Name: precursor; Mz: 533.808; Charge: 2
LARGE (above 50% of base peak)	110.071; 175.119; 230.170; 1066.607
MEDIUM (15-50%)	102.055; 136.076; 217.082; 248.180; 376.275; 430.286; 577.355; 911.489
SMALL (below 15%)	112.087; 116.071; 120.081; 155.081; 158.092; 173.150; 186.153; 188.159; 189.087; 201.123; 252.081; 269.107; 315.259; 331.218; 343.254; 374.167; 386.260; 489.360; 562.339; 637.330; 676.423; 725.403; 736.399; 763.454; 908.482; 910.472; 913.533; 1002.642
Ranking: {"[+229.1629]-TVFVSER": "99%"}
PTMs: a TMT 6/10/11-plex tag on the N-terminus | Chemical formula: C45[13C]4H80N11[15N]O14 | Calculated monoisotopic mass: 1065.6021 Da | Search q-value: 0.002 | Measured neutral mass: 1065.601 Da | Order not fixed by the main ion series: none
Peak assignments: 230.170 whole tag; 1066.607 p; 175.119 y1; 577.355 b3; 102.055 imm. E; 430.286 b2; 158.092 y1-17; 676.423 b4; 331.218 b1; 120.081 imm. F; 374.167 y3-17; 763.454 b5; 736.399 y6; 112.087 imm. R-17; 637.330 y5

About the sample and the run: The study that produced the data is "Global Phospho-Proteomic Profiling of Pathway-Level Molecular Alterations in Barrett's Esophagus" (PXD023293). This one is from Homo sapiens. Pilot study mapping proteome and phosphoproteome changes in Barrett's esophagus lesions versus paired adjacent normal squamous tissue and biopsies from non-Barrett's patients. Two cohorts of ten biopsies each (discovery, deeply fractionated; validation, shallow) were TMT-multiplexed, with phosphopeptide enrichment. Recorded for this sample: material: esophageal biopsy; multiplexed: Barrett's esophagus, paired adjacent normal and non-Barrett's control biopsies. The protease used was trypsin. The measurements were made on Q Exactive HF-X. Fragment peaks have been charge-reduced to 1+ wherever their charge could be determined.